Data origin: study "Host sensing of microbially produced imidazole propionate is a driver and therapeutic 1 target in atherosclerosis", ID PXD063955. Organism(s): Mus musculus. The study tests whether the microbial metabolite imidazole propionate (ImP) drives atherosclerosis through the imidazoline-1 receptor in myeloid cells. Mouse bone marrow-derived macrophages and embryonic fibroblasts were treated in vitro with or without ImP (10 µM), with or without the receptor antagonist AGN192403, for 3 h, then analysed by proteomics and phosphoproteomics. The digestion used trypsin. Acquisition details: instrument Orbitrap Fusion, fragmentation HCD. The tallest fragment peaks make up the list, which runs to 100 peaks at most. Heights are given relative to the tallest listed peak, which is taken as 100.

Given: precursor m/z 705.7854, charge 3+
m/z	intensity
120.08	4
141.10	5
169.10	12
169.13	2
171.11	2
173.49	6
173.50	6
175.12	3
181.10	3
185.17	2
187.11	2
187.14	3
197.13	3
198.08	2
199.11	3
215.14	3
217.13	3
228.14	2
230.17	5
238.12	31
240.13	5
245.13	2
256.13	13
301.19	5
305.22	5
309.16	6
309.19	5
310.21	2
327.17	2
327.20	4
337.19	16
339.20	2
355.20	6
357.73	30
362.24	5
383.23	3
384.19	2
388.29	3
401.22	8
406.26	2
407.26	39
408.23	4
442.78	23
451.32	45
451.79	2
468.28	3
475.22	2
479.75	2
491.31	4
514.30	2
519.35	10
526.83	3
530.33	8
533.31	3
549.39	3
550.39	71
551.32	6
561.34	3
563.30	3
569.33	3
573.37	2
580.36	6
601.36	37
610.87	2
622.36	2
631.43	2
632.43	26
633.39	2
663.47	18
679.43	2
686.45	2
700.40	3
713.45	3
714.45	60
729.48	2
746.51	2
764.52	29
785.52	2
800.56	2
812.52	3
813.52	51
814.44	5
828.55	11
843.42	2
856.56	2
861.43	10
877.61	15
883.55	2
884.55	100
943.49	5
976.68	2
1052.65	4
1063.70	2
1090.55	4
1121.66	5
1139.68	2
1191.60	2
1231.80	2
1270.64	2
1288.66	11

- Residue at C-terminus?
  Lysine [K].

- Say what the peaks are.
  int(PA-CO): 141.10
int(PA): 169.10
int(VA): 171.11
int(SV): 187.11
int(IT-CO): 187.14
int(IT-H2O): 197.13
int(IT): 215.14
int(PAS-H2O): 238.12
int(PAA): 240.13
int(PAS): 256.13
cleaved tag: 305.22
int(APAS): 327.17
int(VAPA): 339.20
int(PASV): 355.20
b1: 362.24
y1: 451.32
int(PASVI): 468.28
b3: 530.33
y2: 550.39
int(PASVIT): 569.33
a4: 573.37
b4: 601.36
y3: 663.47
a5: 686.45
b5: 714.45
y4-H2O: 746.51
y4: 764.52
a6: 785.52
b6: 813.52
a7: 856.56
y5: 877.61
b7: 884.55
y6: 976.68
b9: 1052.65
y7: 1063.70
b10-H2O: 1121.66
b10: 1139.68
y9: 1231.80

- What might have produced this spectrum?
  {"[+304.2071]-GPAALVAPASVITIVK[+304.2071]": "99%"}

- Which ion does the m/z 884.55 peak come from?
  m/z 884.55 is due to b7, that is, the first 7 residues (GPAALVA), charge 1+.

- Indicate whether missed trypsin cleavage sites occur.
  None.